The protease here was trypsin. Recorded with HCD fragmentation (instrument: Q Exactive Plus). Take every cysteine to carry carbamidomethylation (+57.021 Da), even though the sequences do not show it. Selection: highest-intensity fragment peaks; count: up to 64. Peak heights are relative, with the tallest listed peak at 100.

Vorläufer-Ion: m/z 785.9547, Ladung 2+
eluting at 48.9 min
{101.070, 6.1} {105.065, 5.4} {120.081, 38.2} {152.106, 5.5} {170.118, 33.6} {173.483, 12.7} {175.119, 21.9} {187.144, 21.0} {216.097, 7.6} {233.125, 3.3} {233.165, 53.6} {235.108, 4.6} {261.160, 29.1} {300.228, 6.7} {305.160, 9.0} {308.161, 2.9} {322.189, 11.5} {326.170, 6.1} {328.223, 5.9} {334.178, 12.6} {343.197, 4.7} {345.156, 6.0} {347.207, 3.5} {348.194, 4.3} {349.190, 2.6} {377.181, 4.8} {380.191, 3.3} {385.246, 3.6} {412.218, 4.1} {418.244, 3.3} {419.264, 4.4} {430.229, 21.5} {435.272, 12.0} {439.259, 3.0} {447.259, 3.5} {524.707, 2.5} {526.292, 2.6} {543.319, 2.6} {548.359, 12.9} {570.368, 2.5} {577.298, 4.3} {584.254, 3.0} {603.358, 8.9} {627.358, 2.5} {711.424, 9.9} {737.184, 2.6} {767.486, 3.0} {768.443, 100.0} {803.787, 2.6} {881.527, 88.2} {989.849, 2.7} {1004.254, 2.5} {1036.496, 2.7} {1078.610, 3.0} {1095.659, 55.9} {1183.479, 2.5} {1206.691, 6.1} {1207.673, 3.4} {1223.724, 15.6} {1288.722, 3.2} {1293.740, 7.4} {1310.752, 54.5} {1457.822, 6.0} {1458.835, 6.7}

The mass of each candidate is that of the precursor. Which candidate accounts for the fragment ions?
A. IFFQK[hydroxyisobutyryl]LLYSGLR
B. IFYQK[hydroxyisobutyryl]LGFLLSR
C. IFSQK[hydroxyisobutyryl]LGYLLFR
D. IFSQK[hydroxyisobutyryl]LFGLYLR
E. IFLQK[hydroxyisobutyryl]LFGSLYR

Candidate C: IFSQK[hydroxyisobutyryl]LGYLLFR.

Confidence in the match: fairly high
Ion assignments: 768.443 [y6] | 881.527 [y7] | 1095.659 [y8] | 1310.752 [y10] | 233.165 [a2] | 120.081 [imm(F)] | 261.160 [b2] | 175.119 [y1] | 430.229 [int SQK[hydroxyisobutyryl]] | 1223.724 [y9] | 548.359 [y4] | 334.178 [int LGY] | 435.272 [y3] | 322.189 [y2] | 711.424 [y5] | 305.160 [y2-NH3] | 216.097 [int SQ] | 1293.740 [y10-NH3] | 1458.835 [y11 iso1] | 300.228 [int K[hydroxyisobutyryl]L-CO] | 1206.691 [y9-NH3] | 101.070 [imm(Q)] | 1457.822 [y11] | 328.223 [int K[hydroxyisobutyryl]L] | 343.197 [int QK[hydroxyisobutyryl]] | 235.108 [int FS] | 348.194 [b3] | 577.298 [int FSQK[hydroxyisobutyryl]] | 412.218 [int SQK[hydroxyisobutyryl]-H2O] | 385.246 [int K[hydroxyisobutyryl]LG] | 447.259 [int LGYL] | 418.244 [y3-NH3] | 543.319 [int SQK[hydroxyisobutyryl]L]